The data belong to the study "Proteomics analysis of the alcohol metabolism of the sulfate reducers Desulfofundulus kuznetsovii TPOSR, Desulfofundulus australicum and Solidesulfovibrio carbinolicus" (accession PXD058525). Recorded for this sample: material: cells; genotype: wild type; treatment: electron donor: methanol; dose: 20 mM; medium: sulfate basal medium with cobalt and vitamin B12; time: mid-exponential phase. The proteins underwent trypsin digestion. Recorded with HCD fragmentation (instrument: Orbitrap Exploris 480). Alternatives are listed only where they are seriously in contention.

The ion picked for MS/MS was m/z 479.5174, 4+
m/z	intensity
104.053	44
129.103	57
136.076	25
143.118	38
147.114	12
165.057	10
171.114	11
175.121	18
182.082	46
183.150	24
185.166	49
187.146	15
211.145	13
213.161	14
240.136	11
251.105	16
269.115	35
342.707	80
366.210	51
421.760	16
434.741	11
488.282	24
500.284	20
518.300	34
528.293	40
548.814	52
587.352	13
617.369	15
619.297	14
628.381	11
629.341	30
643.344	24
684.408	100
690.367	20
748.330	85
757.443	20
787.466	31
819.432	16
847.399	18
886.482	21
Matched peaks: y1 +R 175.12; y4 +PQQ 528.29; y5 +T 629.34; y6 +K 757.44; y7 +E 886.48; y8^2+ +I 500.28; y9^2+ +P 548.81; y9^3+ 366.21; b4 518.30; b5 +V 617.37; b7 +SD 819.43; y7-H2O^2+ 434.74; y12-H2O^2+ 690.37
Best hit: KLEFVSDPIEKTPQQR (prob. 0.99)
PTMs: none | Calculated mass: 1914.0211 Da | Precursor error: +10.1 ppm | Explained intensity: 29% | Source protein: Alpha-2-macroglobulin (C3Y92_07020, A0A4P6HJG3) | Position in protein: 235-250 | Observed mass: 1914.040 Da